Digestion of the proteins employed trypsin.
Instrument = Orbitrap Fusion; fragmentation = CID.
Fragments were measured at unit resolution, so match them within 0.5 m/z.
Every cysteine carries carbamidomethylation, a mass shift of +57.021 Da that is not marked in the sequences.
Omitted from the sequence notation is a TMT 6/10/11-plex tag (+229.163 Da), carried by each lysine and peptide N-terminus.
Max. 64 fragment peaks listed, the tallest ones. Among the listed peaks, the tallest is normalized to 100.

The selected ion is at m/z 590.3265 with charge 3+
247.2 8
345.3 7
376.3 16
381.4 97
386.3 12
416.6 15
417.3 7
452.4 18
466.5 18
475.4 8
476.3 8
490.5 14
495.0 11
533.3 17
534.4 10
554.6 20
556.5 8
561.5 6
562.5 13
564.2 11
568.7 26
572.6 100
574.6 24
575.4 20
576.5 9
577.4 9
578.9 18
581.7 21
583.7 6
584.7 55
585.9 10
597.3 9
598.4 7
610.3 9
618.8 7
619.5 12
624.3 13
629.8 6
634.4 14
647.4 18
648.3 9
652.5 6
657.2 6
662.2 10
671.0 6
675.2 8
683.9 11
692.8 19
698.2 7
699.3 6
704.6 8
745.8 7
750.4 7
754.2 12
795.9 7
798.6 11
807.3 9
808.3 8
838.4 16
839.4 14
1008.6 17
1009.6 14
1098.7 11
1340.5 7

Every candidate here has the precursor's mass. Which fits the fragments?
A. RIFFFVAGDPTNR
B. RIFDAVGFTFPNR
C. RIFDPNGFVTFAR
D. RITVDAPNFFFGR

RIFDAVGFTFPNR, listed as B.

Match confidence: confident
Assigned peaks:
  381.4 b4++
  386.3 b1 or y3
  466.5 b6++
  495.0 b7++
  533.3 y4
  562.5 y10++
  568.7 b8++
  584.7 precursor-H2O+++
  618.8 b9++
  634.4 y5
  692.8 y12++ or b10++
  838.4 y7
  1008.6 y9
  1009.6 y9 13C